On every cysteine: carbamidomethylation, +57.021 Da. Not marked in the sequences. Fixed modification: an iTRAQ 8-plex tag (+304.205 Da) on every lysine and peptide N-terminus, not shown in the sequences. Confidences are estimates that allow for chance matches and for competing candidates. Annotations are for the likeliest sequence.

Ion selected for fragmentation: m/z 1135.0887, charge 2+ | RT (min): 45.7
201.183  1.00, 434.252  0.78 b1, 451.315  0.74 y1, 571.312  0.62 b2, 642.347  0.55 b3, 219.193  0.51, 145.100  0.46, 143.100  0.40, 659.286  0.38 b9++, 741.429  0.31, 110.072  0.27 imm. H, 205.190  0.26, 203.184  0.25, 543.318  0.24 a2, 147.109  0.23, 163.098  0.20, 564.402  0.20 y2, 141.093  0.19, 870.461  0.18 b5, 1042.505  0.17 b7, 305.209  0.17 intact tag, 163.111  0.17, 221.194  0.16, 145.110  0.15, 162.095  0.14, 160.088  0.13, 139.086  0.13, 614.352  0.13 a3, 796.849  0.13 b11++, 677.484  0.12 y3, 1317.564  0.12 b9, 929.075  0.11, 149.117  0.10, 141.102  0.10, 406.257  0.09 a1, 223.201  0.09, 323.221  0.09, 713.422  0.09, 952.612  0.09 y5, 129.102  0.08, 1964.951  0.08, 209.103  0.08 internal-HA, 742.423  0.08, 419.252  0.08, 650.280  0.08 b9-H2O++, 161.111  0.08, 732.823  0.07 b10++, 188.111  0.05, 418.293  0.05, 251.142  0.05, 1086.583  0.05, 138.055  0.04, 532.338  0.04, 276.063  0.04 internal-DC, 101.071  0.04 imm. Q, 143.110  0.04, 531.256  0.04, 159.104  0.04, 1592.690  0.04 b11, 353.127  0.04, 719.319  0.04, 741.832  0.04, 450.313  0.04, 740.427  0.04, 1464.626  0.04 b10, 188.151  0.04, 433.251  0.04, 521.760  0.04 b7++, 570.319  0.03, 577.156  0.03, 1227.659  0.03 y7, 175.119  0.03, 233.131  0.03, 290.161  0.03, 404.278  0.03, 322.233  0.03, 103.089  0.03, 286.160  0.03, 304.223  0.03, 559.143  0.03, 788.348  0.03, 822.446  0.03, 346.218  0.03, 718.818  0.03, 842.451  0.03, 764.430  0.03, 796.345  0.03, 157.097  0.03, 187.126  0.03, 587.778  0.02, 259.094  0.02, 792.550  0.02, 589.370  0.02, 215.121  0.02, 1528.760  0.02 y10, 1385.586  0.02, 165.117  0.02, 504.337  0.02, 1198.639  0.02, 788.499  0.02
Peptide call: EHAVEGDCDFQLLK
Assignment confidence: 0.99
Modifications: only the fixed ones; Calculated monoisotopic mass: 2268.1670 Da; Bonds covered: 11 of 13; Stretches of unproven order: G6-D7, C8-D9

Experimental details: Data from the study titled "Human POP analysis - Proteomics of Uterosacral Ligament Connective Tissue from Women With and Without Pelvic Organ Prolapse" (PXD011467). Organism(s): Homo sapiens. The peptides come from proteins digested with trypsin. Which instrument? Q Exactive.